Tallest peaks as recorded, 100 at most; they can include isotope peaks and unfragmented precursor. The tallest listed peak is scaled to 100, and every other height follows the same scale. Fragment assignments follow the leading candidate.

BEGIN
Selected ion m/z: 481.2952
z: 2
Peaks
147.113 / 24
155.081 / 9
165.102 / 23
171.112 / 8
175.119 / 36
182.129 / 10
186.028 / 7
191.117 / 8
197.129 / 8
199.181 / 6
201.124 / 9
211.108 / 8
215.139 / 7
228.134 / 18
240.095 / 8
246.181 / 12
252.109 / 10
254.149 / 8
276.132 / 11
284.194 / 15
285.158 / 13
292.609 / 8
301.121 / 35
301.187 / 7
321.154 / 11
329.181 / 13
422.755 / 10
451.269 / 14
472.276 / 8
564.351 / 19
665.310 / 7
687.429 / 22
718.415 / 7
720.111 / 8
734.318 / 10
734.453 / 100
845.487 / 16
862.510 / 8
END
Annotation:
* 175.119 = y1+ +R
* 451.269 = y3+ +IY
* 564.351 = y4+ +I
* 734.453 = y6+ +GI
* 862.510 = y7+ +Q
* 228.134 = b2+ +VQ
* 285.158 = b3+ +G
* 321.154 = y2-NH3+
* 845.487 = y7-NH3+
* 211.108 = b2-NH3+
* 171.112 = GI internal
* 284.194 = GII internal
Putative peptide: VQGIIIYR
Probability: 99%
Modified residues: none
Monoisotopic mass: 960.5757 Da
Intensity explained: 48%
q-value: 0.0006
Cleavage: one end was not made by the enzyme
Order not fixed by the main ion series: I6-Y7

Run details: Sample source (organism): Homo sapiens. Experimental condition: material: cells; extract: streptavidin pull-down of biotinylated proteins. Proteins were subjected to digestion with trypsin. Instrument | Q Exactive HF. Multiply charged fragments may be listed at their singly charged m/z, since the data were charge-deconvoluted.